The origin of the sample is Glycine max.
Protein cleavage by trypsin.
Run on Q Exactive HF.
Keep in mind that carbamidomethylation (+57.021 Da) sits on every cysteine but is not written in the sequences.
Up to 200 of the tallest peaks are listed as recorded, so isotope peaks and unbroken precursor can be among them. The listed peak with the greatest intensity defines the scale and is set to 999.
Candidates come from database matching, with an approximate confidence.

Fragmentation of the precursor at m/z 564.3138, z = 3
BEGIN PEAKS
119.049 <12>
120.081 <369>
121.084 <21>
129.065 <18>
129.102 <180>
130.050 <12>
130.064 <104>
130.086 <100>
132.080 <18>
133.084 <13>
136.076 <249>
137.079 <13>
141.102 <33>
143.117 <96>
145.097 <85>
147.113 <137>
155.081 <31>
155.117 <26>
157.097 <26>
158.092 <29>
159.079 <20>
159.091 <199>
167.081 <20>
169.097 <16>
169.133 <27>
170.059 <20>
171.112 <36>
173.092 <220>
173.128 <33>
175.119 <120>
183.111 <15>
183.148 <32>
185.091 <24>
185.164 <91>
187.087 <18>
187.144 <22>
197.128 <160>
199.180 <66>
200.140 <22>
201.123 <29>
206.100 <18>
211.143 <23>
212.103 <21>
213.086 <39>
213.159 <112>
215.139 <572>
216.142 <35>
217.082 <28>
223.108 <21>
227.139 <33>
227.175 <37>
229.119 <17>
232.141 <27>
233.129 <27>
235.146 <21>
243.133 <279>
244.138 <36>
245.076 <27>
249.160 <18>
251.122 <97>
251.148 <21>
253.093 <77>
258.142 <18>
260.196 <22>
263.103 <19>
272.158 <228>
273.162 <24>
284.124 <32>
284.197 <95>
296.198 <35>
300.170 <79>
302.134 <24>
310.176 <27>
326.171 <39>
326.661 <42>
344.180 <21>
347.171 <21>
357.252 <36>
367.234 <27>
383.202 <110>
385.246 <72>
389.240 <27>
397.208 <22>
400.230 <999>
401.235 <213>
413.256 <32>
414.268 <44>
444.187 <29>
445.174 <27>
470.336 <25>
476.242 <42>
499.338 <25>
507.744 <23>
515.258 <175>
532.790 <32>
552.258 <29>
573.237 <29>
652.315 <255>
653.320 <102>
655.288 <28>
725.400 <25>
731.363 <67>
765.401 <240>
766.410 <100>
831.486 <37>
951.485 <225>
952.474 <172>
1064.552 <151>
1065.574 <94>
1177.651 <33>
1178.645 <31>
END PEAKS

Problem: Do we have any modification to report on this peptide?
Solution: No, there is none to report.

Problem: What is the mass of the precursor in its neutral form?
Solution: With 1.00728 as the proton mass, (m/z − 1.00728) × 3 = 1689.920 Da.

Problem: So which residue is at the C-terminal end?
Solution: R, arginine.

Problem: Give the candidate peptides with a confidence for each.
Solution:
* LETAVLLWLHDPAGR	confident

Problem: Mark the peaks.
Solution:
- 129.07: internal-AG
- 141.10: internal-PA-CO
- 143.12: internal-AV-CO
- 145.10: internal-TA-CO
- 155.08: internal-TA-H2O
- 158.09: y1-NH3
- 159.09: imm(W)
- 169.10: internal-PA
- 171.11: internal-AV
- 173.09: internal-TA
- 175.12: y1
- 185.09: internal-DP-CO
- 185.16: internal-VL-CO
- 199.18: internal-LL-CO
- 213.09: internal-DP
- 213.16: internal-VL
- 215.14: a2
- 216.14: a2 M+1
- 227.18: internal-LL
- 232.14: y2
- 243.13: b2
- 244.14: b2 M+1
- 251.15: internal-LH
- 253.09: internal-HD
- 272.16: internal-TAV
- 273.16: internal-TAV M+1
- 284.12: internal-DPA
- 284.20: internal-AVL
- 300.17: internal-LW
- 302.13: internal-ETA
- 326.17: b3-H2O
- 326.66: y6++
- 344.18: b3
- 383.20: y7++
- 385.25: internal-TAVL
- 397.21: b4-H2O
- 400.23: y4
- 401.24: y4 M+1
- 413.26: internal-LLW
- 476.24: y8++
- 515.26: y5
- 532.79: y9++
- 552.26: internal-WLHD
- 652.32: y6
- 653.32: y6 M+1
- 765.40: y7
- 766.41: y7 M+1
- 951.49: y8
- 1064.55: y9
- 1177.65: y10
- 1178.65: y10 M+1

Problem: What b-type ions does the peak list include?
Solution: b2 and b3.

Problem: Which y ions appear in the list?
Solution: y1, y2, y4, y5, y6, y7, y8, y9 and y10.

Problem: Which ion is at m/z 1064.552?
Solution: The peak at m/z 1064.552 belongs to y9, i.e. the last 9 residues (LWLHDPAGR), charge 1+.